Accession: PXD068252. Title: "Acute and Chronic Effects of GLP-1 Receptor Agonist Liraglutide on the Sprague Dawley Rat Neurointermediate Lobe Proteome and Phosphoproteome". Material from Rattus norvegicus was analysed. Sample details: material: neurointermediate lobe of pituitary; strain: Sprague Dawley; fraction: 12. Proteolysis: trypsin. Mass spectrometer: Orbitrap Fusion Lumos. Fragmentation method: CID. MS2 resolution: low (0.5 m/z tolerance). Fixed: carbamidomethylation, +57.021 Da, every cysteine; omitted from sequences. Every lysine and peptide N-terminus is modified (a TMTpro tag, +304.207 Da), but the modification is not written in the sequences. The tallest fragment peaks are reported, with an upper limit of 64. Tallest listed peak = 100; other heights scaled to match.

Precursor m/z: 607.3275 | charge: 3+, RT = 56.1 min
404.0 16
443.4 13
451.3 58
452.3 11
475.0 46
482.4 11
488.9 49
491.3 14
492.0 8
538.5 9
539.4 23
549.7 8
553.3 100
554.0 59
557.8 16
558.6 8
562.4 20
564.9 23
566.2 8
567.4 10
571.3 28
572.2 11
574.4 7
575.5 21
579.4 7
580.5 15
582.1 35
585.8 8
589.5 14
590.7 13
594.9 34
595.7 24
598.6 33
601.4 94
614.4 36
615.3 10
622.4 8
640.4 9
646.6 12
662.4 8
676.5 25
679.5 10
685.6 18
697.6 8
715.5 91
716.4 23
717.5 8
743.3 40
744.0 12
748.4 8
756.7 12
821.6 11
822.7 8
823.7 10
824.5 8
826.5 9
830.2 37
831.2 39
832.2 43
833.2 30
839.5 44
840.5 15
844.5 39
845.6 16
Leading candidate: AVFGCHETYK (99%)
Mass error: +1.3 ppm | Bond coverage: 7 of 9 | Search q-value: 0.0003 | Measured neutral mass: 1818.961 Da | Order not fixed by the main ion series: A1-F3
Assigned peaks: b7 2+ at 553.3; precursor-H2O 3+ at 601.4; y3 at 715.5; y1 at 451.3; b6 2+ at 488.9; b5 at 839.5; y4 at 844.5; y2 at 614.4; y6 2+ at 571.3; y3 isotope at 716.4; b9 2+ at 685.6; y4 isotope at 845.6; b5 isotope at 840.5; y5 2+ at 491.3; y1 isotope at 452.3; y2 isotope at 615.3; b4 at 679.5; y4-H2O at 826.5; b4-NH3 at 662.4; b3 at 622.4